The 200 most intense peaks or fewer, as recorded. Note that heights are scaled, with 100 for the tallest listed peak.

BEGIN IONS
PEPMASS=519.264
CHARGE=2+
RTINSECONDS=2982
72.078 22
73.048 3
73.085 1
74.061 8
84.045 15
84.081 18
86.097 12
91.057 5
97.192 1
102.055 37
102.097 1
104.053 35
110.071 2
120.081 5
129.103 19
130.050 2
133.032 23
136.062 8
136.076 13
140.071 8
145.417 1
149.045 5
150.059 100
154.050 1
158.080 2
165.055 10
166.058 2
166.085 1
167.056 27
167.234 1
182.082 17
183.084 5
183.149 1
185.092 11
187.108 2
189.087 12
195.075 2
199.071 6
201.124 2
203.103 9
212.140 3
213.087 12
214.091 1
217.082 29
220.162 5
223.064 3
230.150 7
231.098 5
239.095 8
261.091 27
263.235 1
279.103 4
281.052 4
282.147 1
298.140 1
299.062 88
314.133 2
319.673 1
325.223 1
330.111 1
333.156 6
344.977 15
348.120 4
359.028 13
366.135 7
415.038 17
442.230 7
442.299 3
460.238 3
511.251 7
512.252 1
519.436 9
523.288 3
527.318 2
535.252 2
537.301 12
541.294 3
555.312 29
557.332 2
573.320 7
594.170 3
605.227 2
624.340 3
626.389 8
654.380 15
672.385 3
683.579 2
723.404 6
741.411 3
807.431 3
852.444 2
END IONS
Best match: ETTKIVSEM
Probability correct: 99%
Modified residues: none | Molecular formula: C43H76N10O17S | Calculated monoisotopic mass: 1036.5111 Da | From protein: Centromere-associated protein E (CENPE, Q02224) | Position in protein: 1398-1406 | Measured neutral mass: 1036.513 Da | Stretches of unproven order: E1-T2, T3-K4
Fragment ions: V immonium at 72.08; T immonium at 74.06; E-H2O immonium at 84.05; K-NH3 immonium at 84.08; L/I immonium at 86.10; a1 at 102.06; M immonium at 104.05; y1 at 150.06; internal VS at 187.11; internal SE-CO at 189.09; internal SE-H2O at 199.07; a2 at 203.10; internal TK-H2O at 212.14; b2-H2O at 213.09; b2-H2O M+1 at 214.09; internal SE at 217.08; internal TK at 230.15; b2 at 231.10; y2-H2O at 261.09; y2 at 279.10; b3-H2O at 314.13; y3-H2O at 348.12; y3 at 366.14; b4-H2O at 442.23; b4 at 460.24; b5-H2O at 555.31; b5 at 573.32; b6-H2O at 654.38; b6 at 672.39; b7-H2O at 741.41; y7 at 807.43

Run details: Taxon: Homo sapiens. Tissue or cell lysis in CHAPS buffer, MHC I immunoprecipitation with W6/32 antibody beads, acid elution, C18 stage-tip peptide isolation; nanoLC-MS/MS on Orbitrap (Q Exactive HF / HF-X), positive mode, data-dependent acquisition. Sample conditions: extract: MHC class I immunoprecipitated peptides. Protease treatment was omitted before the peptides were measured.